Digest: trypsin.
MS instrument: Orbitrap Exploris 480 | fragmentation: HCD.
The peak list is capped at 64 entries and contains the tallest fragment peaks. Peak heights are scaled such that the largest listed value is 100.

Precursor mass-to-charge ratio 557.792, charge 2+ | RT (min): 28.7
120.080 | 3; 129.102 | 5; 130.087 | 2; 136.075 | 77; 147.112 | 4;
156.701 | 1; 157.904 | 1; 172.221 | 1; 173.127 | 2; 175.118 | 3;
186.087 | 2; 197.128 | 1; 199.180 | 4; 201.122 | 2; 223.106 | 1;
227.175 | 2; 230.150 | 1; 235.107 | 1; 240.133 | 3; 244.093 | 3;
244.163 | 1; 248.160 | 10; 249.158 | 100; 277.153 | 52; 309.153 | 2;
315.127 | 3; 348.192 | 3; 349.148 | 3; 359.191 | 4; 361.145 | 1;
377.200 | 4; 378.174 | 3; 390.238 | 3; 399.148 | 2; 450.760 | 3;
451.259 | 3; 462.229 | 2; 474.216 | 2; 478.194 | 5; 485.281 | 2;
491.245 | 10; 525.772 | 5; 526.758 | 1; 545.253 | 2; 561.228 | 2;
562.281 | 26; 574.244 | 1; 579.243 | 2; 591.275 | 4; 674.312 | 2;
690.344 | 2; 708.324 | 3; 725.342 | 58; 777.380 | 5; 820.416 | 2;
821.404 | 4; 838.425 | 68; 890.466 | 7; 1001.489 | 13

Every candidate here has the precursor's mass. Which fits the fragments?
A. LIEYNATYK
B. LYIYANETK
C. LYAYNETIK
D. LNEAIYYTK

B
How many b and y ions does each candidate match? 3 for A, 10 for B, 5 for C and 3 for D.

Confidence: 99%
Peak annotations:
129.102,y_1-H2O
130.087,y_1-NH3
136.075,immonium Y
147.112,y_1
186.087,internal AN
230.150,y_2-H2O
235.107,internal YA
244.093,internal NE
248.160,y_2
249.158,a_2
277.153,b_2
315.127,internal ANE
348.192,internal IYA
349.148,internal YAN
359.191,y_3-H2O
377.200,y_3
390.238,b_3
474.216,y_4-NH3
478.194,internal YANE
491.245,y_4
545.253,y_5-NH3
562.281,y_5
708.324,y_6-NH3
725.342,y_6
820.416,y_7-H2O
821.404,y_7-NH3
838.425,y_7
1001.489,y_8